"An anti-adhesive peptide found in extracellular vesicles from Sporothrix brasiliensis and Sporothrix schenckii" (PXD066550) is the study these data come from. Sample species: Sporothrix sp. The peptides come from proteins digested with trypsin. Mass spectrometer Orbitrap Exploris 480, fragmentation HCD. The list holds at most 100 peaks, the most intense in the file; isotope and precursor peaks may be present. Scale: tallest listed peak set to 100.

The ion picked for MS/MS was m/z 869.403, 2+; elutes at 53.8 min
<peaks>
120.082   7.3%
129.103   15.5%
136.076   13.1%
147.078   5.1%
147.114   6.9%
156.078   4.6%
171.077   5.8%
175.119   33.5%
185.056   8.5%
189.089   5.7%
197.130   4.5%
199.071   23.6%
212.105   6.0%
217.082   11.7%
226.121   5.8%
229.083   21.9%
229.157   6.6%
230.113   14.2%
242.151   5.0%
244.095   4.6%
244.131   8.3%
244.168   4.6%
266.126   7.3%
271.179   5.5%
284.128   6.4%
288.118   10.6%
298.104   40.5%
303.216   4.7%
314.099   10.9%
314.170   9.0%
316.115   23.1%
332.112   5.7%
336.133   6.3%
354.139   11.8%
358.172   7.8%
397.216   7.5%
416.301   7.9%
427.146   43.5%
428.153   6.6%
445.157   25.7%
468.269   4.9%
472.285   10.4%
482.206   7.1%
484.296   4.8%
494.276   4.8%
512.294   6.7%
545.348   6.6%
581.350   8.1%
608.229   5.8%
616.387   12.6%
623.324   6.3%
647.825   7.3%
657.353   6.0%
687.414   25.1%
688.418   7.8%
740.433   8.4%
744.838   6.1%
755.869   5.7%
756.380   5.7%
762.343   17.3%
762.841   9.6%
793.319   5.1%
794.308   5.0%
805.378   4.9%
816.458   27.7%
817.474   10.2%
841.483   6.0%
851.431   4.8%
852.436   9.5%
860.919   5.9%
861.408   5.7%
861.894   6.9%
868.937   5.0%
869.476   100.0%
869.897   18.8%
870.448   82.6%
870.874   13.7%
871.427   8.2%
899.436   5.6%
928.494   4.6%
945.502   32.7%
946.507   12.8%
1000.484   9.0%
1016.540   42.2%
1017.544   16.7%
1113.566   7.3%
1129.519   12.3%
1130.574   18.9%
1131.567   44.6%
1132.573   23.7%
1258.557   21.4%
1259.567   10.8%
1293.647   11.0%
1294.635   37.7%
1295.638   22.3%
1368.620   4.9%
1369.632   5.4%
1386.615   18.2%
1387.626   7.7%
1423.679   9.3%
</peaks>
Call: [+42.0106]-ADSEYNAEEAAELKR [0.99]
Elemental formula: C72H112N20O30; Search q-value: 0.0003; Observed mass: 1736.791 Da; Order not shown by the fragments: A1-D2
Peak assignments: 136.076 -> Imm-Y, 175.119 -> y1, 189.089 -> internal SE-CO, 199.071 -> internal SE-H2O, 217.082 -> internal SE, 229.083 -> b2, 288.118 -> a3, 298.104 -> b3-H2O, 303.216 -> y2, 314.099 -> internal DSE-H2O, 314.170 -> internal AEL, 316.115 -> b3, 332.112 -> internal DSE, 416.301 -> y3, 427.146 -> b4-H2O, 428.153 -> b4-H2O 13C, 445.157 -> b4, 545.348 -> y4, 608.229 -> b5, 616.387 -> y5, 687.414 -> y6, 688.418 -> y6 13C, 816.458 -> y7, 928.494 -> y8-NH3, 945.502 -> y8, 946.507 -> y8 13C, 1016.540 -> y9, 1017.544 -> y9 13C, 1113.566 -> y10-NH3, 1130.574 -> y10, 1293.647 -> y11